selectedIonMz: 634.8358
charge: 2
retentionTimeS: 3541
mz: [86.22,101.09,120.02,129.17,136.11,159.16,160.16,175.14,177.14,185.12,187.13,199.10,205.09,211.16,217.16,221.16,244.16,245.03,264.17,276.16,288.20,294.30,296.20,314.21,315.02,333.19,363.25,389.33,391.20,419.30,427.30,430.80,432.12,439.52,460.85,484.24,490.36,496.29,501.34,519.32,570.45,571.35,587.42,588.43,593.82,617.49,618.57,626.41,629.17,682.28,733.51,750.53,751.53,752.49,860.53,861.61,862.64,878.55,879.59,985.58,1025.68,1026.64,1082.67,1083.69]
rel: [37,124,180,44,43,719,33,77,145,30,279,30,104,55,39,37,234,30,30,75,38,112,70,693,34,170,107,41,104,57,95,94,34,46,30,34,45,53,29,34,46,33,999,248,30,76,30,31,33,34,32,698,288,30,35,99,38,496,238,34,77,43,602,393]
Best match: SVGFQYPTTLR
Confidence: 0.99
Elemental formula: C58H89N15O17
Theoretical neutral mass: 1267.6561 Da
Precursor error: +0.8 ppm
Matched intensity: 72%
Bonds covered: 9 of 10
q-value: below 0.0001
Observed mass: 1267.657 Da
Assignments:
y1	175.14
y2	288.20
y3	389.33
y4	490.36
y5	587.42
y5^2+	294.30
y6	750.53
y7	878.55
y8	1025.68
y9	1082.67
b2	187.13
b3	244.16
b4	391.20
b5	519.32
b6	682.28
y5-NH3	570.45
y6-NH3	733.51
y7-H2O	860.53
y7-H2O^2+	430.80
b5-H2O	501.34
a2	159.16
a4	363.25
imm L/I	86.22
imm F	120.02
imm Y	136.11
y5 isotope	588.43
y6 isotope	751.53
y7 isotope	879.59
y8 isotope	1026.64
y9 isotope	1083.69

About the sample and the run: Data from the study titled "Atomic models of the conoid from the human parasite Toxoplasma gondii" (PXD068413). Species: Toxoplasma gondii. Cryo-EM structures of the Toxoplasma gondii conoid complexes were determined and conoid proteins identified. Proteomics of isolated conoid preparations (gel-separated, pooled sections) supported protein identification; a single run is deposited. Enzymatic digestion was performed using trypsin. Acquisition instrument: Orbitrap Eclipse. Fragment masses are of low resolution, good to about 0.5 m/z.